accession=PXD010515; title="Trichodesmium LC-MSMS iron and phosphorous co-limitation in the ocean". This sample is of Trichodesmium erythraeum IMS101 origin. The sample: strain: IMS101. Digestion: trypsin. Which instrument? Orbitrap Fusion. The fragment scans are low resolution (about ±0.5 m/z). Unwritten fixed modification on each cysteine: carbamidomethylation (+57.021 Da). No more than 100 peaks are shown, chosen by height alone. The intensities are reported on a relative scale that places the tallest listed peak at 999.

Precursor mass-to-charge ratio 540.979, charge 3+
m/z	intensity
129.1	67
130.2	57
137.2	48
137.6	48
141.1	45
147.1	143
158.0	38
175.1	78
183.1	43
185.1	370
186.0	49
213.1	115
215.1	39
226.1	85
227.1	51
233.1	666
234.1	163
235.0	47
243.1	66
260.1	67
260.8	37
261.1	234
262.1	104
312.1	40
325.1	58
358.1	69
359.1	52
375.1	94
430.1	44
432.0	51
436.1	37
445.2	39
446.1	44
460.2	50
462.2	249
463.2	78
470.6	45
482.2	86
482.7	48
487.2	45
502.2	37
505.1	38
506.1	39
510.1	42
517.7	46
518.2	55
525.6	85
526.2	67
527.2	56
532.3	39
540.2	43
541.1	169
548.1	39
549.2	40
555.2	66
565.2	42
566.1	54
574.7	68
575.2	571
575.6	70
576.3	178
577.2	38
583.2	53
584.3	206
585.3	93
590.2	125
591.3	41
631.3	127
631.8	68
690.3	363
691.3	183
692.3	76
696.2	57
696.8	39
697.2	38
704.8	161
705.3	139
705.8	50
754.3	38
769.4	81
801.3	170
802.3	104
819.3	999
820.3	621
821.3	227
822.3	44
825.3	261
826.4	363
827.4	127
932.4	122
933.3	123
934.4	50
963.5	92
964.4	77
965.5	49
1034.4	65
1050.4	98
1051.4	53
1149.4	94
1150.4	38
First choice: LVFLNAHGGQPQVLK, 99%
Modified residues: none; Explained intensity: 24%; Backbone bonds with an ion: 11 of 14; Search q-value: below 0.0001; Precursor neutral mass: 1619.915 Da
Fragment matches: y11++ 575.2, a2 185.1, y8 826.4, y5 584.3, y13++ 704.8, y1 147.1, y8 iso1 827.4, y12++ 631.3, b2 213.1, y5 iso1 585.3, y9 963.5, y9++ 482.2, y7 769.4, y2 260.1, y10 1034.4, y4 487.2